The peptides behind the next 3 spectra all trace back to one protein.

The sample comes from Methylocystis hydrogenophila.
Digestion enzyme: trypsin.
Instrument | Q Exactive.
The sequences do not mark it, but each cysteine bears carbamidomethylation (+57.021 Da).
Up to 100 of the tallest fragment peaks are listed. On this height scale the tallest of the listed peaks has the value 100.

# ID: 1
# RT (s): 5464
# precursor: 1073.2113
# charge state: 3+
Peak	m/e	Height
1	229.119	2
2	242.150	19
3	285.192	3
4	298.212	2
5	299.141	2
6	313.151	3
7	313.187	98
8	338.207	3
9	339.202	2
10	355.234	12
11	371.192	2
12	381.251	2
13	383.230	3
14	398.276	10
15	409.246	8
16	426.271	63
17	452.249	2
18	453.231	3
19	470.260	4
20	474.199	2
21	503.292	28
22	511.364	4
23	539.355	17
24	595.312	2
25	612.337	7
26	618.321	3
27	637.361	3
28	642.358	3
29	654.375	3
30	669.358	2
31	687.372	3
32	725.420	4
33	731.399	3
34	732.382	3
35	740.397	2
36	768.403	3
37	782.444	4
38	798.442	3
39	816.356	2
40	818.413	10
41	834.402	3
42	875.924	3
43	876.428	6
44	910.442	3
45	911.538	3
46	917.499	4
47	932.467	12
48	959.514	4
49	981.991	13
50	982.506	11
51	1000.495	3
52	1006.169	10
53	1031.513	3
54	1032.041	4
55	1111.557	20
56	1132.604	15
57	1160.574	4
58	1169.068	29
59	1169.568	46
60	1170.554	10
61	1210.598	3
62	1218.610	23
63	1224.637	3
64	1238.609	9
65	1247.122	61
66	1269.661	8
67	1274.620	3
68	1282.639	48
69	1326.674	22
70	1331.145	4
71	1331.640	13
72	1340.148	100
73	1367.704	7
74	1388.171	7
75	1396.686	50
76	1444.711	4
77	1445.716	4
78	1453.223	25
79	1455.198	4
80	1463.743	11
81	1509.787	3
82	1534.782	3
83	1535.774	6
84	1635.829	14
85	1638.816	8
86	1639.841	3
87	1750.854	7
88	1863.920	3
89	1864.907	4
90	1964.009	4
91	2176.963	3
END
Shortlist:
  ALQLIDAGVDCVVIDTAHGHSQSVIDQVTR - 99%
Peak labels:
- y4+, 503.292
- y5+ +D, 618.321
- y6+ +I, 731.399
- y8+ +SV, 917.499
- y10+ +SQ, 1132.604
- y11+ +H, 1269.661
- y12+ +G, 1326.674
- y13+ +H, 1463.743
- y13++, 732.382
- y14+ +A, 1534.782
- y15+ +T, 1635.829
- y15++, 818.413
- y16+ +D, 1750.854
- y16++, 875.924
- y17+ +I, 1863.920
- y17++, 932.467
- y18++ +V, 981.991
- y20++ +CV, 1111.557
- y21++ +D, 1169.068
- y22++ +V, 1218.610
- y23++ +G, 1247.122
- y24++ +A, 1282.639
- y25++ +D, 1340.148
- y26++ +I, 1396.686
- y27++ +L, 1453.223
- b3+ +ALQ, 313.187
- b4+ +L, 426.271
- b5+ +I, 539.355
- b6+ +D, 654.375
- b7+ +A, 725.420
- b8+ +G, 782.444
- y13-H2O+, 1445.716
- y21-NH3++, 1160.574
- y25-H2O++, 1331.145
- y25-NH3++, 1331.640
- y26-NH3++, 1388.171
- y27-NH3++, 1444.711
- b4-NH3+, 409.246
- b6-NH3+, 637.361
- b12-NH3+, 1238.609
- a3+, 285.192
- a4+, 398.276
- a5+, 511.364
- int(ID), 229.119
- int(LQ), 242.150
- int(LQL), 355.234
- int(QLID), 470.260
- int(VDCV), 474.199
- y16++ 13C, 876.428
- y21++ 13C, 1169.568

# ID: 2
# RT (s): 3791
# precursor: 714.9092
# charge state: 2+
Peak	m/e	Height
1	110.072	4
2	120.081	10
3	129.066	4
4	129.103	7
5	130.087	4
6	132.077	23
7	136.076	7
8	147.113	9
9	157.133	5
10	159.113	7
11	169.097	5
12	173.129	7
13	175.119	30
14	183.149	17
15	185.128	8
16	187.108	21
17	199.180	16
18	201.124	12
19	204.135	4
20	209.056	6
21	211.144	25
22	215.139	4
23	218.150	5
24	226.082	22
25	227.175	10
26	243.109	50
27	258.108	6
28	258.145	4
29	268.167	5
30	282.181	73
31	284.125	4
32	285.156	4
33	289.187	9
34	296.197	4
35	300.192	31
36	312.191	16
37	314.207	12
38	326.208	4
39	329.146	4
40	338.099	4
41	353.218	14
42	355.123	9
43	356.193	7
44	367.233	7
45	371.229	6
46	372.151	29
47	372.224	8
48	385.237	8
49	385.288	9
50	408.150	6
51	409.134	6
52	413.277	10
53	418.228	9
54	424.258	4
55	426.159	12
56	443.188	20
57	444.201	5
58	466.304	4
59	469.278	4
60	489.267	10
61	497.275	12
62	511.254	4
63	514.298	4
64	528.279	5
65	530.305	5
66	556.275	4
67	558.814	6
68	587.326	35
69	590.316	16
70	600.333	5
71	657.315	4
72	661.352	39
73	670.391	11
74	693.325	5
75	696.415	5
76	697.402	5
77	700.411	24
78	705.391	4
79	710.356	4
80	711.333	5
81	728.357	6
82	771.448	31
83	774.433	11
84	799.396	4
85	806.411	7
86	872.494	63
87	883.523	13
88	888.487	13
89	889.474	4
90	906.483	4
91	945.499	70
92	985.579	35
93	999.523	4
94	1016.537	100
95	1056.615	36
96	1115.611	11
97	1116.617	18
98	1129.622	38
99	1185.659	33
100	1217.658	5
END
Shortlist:
  VSIIAGNIATAEAAK - 99%
Peak labels:
- y1+ +K, 147.113
- y2+ +A, 218.150
- y3+ +A, 289.187
- y4+ +E, 418.228
- y5+ +A, 489.267
- y6+ +T, 590.316
- y7+ +A, 661.352
- y8+ +I, 774.433
- y9+ +N, 888.487
- y10+ +G, 945.499
- y11+ +A, 1016.537
- y12+ +I, 1129.622
- b2+ +VS, 187.108
- b3+ +I, 300.192
- b4+ +I, 413.277
- y1-H2O+, 129.103
- y1-NH3+, 130.087
- y2-NH3+, 201.124
- b2-H2O+, 169.097
- b3-H2O+, 282.181
- b5-H2O+, 466.304
- a2+, 159.113
- int(AGN), 243.109
- int(GNI), 285.156
- int(SII-H2O), 296.197
- int(SII), 314.207
- int(IAGN), 356.193

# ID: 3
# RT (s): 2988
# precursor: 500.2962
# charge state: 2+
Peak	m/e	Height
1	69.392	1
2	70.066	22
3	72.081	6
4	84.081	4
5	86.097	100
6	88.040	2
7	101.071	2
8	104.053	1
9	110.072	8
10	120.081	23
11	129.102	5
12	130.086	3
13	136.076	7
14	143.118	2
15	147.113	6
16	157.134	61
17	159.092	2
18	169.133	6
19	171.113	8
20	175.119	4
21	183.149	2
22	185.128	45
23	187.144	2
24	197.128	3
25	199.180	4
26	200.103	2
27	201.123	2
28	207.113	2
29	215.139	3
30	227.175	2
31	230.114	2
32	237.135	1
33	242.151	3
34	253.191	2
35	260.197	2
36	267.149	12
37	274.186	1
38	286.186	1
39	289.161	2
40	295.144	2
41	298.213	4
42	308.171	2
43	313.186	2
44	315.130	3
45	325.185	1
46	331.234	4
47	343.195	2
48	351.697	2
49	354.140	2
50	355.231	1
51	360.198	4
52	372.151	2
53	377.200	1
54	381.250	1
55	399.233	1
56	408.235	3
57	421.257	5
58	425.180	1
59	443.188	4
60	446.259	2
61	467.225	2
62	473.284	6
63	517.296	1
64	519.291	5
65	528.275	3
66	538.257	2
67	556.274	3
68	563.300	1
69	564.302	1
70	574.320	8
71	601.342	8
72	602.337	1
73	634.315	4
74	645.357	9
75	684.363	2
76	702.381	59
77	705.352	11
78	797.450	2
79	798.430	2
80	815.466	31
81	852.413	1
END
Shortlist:
  ALIGAGADAIK - 99%
Peak labels:
- y1+ +K, 147.113
- y2+ +I, 260.197
- y3+ +A, 331.234
- y4+ +D, 446.259
- y5+ +A, 517.296
- y6+ +G, 574.320
- y7+ +A, 645.357
- y8+ +G, 702.381
- y9+ +I, 815.466
- y9++, 408.235
- b2+ +AL, 185.128
- b3+ +I, 298.213
- b4+ +G, 355.231
- y1-H2O+, 129.102
- y1-NH3+, 130.086
- y8-H2O+, 684.363
- y9-H2O+, 797.450
- y9-NH3+, 798.430
- y9-H2O++, 399.233
- a2+, 157.134
- int(IG-CO), 143.118
- int(IG), 171.113
- int(LI-CO), 199.180
- int(AGA), 200.103
- int(LI), 227.175
- int(IGA), 242.151
- int(AGAD), 315.130
- imm(K-NH3), 84.081
- imm(L/I), 86.097
- imm(D), 88.040

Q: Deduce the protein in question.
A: Inosine-5'-monophosphate dehydrogenase (guaB, A0A3G8M4B4, Methylocystis rosea).

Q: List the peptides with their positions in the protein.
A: ALQLIDAGVDCVVIDTAHGHSQSVIDQVTR (240-269), VSIIAGNIATAEAAK (277-291), ALIGAGADAIK (292-302).

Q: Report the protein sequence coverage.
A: The peptides cover 56 of the 495 residues, i.e. 11%.